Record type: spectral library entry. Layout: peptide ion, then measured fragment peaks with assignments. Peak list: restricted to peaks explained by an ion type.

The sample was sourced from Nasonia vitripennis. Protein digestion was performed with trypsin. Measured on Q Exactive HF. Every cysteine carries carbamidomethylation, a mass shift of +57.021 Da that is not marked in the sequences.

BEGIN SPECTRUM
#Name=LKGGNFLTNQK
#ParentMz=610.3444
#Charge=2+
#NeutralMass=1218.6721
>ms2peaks
86.097: 22 L/I immonium;
101.071: 4 Q immonium;
120.081: 7 F immonium;
129.102: 100 y1-H2O;
130.086: 5 y1-NH3;
147.113: 9 y1;
225.159: 1 b2-NH3;
242.186: 9 b2;
257.161: 1 y2-H2O;
258.143: 2 y2-NH3;
275.172: 2 y2;
389.214: 4 y3;
473.237: 1 y4-NH3;
490.262: 6 y4;
545.288: 5 y10-NH3(2+);
553.800: 19 y10(2+);
601.834: 2 parent-NH3(2+);
603.343: 3 y5;
617.338: 2 b6;
750.413: 2 y6;
921.478: 2 y8;
945.516: 1 b9;
978.498: 36 y9
END SPECTRUM
Est. probability: 0.99

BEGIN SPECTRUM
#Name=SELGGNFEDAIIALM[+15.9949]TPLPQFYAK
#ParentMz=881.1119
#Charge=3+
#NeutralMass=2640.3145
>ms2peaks
189.086: 23 a2;
201.123: 21 y2-NH3;
217.082: 44 b2;
218.150: 18 y2;
228.135: 32 internal LGG;
381.212: 16 y3;
528.282: 13 y4;
753.393: 96 y6;
963.529: 100 y8;
1020.426: 28 b10;
1064.581: 50 y9;
1115.508: 8 b11-H2O;
1116.490: 17 b11-NH3;
1133.502: 37 b11;
1147.608: 18 y10-CH4SO;
1204.595: 22 y22-NH3(2+);
1211.598: 29 y10;
1246.595: 9 b12;
1317.636: 9 b13
END SPECTRUM
Est. probability: 0.99

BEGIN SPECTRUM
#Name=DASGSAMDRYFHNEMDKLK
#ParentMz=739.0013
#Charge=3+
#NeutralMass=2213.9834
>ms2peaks
159.076: 100 a2;
187.071: 68 b2;
244.092: 12 internal NE;
256.093: 13 b3-H2O;
260.196: 21 y2;
274.103: 16 b3;
388.291: 24 y3;
507.759: 14 y8(2+);
676.979: 20 y17(3+);
732.994: 18 parent-H2O(3+);
763.399: 10 y6;
863.904: 19 y13(2+);
877.452: 26 y7;
899.423: 29 y14(2+);
914.364: 18 b16(2+);
942.938: 31 y15(2+);
962.942: 14 y16-NH3(2+);
971.452: 54 y16(2+);
978.407: 13 b17(2+);
1006.460: 20 y17-NH3(2+);
1014.502: 12 y8;
1014.966: 74 y17(2+);
1025.938: 11 b18-H2O(2+);
1026.438: 19 b18-NH3(2+);
1054.429: 10 b10;
1201.493: 19 b11
END SPECTRUM
Est. probability: 0.99

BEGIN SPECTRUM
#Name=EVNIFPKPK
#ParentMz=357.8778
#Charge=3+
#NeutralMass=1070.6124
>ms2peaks
84.045: 18 E-H2O immonium;
84.081: 20 K-NH3 immonium;
86.097: 100 L/I immonium;
87.056: 10 N immonium;
102.055: 6 a1;
120.081: 87 F immonium;
129.102: 32 y1-H2O;
130.086: 9 y1-NH3;
147.112: 22 y1;
200.139: 54 internal NI-CO;
201.123: 22 a2;
211.107: 19 b2-H2O;
226.155: 23 y2-H2O;
228.133: 16 internal NI;
235.161: 12 y4(2+);
244.165: 53 y2;
308.693: 21 y5(2+);
325.150: 21 b3-H2O;
343.160: 5 b3;
372.261: 8 y3;
373.221: 8 internal FPK;
413.744: 5 y7-NH3(2+);
469.312: 46 y4;
616.386: 27 y5
END SPECTRUM
Est. probability: 0.99